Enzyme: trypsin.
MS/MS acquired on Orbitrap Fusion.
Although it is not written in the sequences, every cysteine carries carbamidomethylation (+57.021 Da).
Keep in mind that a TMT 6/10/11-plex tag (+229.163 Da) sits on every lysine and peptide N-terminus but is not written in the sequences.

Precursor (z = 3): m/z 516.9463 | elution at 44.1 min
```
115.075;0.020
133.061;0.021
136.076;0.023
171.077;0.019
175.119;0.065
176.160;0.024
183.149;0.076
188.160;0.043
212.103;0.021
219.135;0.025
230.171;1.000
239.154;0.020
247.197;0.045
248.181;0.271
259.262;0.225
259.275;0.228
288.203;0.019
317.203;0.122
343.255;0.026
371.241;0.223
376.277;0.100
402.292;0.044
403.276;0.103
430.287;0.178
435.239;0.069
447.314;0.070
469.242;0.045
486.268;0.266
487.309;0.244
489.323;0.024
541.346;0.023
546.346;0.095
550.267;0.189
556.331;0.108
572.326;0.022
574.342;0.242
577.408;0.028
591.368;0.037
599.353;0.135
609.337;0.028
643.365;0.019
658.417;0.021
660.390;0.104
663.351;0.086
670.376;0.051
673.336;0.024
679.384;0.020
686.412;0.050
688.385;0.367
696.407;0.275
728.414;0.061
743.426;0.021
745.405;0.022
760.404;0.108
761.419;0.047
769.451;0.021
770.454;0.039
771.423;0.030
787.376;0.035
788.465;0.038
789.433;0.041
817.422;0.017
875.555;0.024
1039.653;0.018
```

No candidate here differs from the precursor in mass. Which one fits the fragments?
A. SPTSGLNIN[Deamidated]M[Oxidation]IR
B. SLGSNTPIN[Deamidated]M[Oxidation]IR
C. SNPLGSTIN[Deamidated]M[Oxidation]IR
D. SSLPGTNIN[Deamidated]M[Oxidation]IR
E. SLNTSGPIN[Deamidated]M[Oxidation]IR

B (SLGSNTPIN[Deamidated]M[Oxidation]IR).

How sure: 0.99
Matched peaks: [(175.119, "y1+"), (288.203, "y2+"), (435.239, "y3+"), (550.267, "y4+"), (663.351, "y5+"), (760.404, "y6+"), (317.203, "b1+"), (430.287, "b2+"), (487.309, "b3+"), (574.342, "b4+"), (688.385, "b5+"), (789.433, "b6+"), (371.241, "y3-CH4SO+"), (486.268, "y4-CH4SO+"), (599.353, "y5-CH4SO+"), (696.407, "y6-CH4SO+"), (556.331, "b4-H2O+"), (670.376, "b5-H2O+"), (771.423, "b6-H2O+"), (402.292, "a2+"), (546.346, "a4+"), (660.390, "a5+"), (230.171, "intact tag")]